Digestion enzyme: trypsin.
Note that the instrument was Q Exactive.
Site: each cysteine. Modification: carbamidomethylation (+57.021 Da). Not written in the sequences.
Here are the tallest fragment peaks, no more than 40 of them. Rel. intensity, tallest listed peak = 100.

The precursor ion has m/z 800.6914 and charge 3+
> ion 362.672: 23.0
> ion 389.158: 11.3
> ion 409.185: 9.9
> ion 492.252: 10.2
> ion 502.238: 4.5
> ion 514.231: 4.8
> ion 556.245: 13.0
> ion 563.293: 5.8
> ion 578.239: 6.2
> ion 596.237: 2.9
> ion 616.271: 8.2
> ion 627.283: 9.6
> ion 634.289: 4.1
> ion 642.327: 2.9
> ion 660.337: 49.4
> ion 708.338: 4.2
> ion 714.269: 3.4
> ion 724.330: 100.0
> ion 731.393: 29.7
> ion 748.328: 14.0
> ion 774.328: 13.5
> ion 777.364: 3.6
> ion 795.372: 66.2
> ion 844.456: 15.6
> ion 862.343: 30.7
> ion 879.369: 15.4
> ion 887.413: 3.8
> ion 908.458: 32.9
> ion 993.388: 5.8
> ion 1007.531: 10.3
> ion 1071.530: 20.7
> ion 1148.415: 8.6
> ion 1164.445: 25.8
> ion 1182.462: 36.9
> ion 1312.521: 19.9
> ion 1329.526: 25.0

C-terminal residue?
Lysine [K].

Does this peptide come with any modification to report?
Yes, it has oxidation on M18.

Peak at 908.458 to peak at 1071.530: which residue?
Here the gap is 163.072, a match for tyrosine (Y) with its residue mass of 163.063.

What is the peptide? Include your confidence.
QYNLDNMMDGFYIAPAFM[+15.9949]DK
Probability correct: 0.99

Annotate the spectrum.
362.672,y6^2
556.245,y4
616.271,b5-18
627.283,y5
634.289,b5
660.337,y6-64
724.330,y6
748.328,b6
777.364,y7-18
795.372,y7
844.456,y8-64
862.343,b7-17
879.369,b7
908.458,y8
993.388,b8-17
1071.530,y9
1164.445,b10-18
1182.462,b10
1329.526,b11

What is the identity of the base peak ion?
At m/z 724.330 the ion is y6, which denotes the last 6 residues (PAFMDK), charge 1+.